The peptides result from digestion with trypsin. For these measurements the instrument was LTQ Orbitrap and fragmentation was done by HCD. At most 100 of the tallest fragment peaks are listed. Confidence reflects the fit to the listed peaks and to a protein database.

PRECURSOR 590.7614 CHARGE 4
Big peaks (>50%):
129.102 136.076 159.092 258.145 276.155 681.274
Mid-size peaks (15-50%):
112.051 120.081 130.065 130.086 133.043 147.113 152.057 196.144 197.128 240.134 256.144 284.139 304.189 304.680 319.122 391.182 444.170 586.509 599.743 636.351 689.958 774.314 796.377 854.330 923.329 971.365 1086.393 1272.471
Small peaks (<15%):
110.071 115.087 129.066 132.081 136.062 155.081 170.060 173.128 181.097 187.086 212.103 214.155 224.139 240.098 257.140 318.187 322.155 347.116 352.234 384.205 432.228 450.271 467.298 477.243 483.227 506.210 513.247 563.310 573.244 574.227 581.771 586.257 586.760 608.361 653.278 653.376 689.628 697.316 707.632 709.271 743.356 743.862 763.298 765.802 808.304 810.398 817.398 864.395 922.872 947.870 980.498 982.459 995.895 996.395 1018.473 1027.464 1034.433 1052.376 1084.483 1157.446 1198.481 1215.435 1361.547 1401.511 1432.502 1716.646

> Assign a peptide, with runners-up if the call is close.
QLKPWC(cam)WYC(cam)NRDFDDEK
ID confidence: secure, 99%
Could also be: none close

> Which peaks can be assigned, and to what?
120.08 → imm(F)
129.10 → y1-H2O
130.09 → y1-NH3
133.04 → imm(C(cam))
136.08 → imm(Y)
147.11 → y1
159.09 → imm(W)
187.09 → y3-H2O 2+
214.16 → a2
224.14 → b2-H2O
256.14 → int. PW-CO
258.15 → y2-H2O
276.16 → y2
284.14 → int. PW
318.19 → b5-H2O 2+
319.12 → int. WC(cam)-CO
347.12 → int. WC(cam)
352.23 → b3-H2O
391.18 → y3
444.17 → int. PWC(cam)
450.27 → b4-NH3
467.30 → b4
506.21 → y4
586.26 → parent-H2O 4+
586.51 → parent-NH3 4+
586.76 → parent-NH3 4+ 13C
599.74 → y9 2+
636.35 → b5-NH3
653.28 → y5
653.38 → b5
681.27 → y10 2+
765.80 → y11-NH3 2+
774.31 → y11 2+
796.38 → b6-NH3
854.33 → y12 2+
982.46 → b7-NH3
995.90 → y14 2+
996.40 → y14 2+ 13C
1034.43 → b15-NH3 2+
1198.48 → y9
1361.55 → y10

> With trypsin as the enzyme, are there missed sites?
1 missed: after R11.

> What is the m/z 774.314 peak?
mz=774.314; ion=y11 2+; description=the last 11 residues (WYCNRDFDDEK), charge 2+

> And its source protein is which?
BUB3-interacting and GLEBS motif-containing protein ZNF207 (Znf207, Q9JMD0), residues 8 to 24 (not unique: other genes encoding it, 1).

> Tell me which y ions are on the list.
y1, y2, y3, y4, y5, y9, y10, y11, y12 and y14.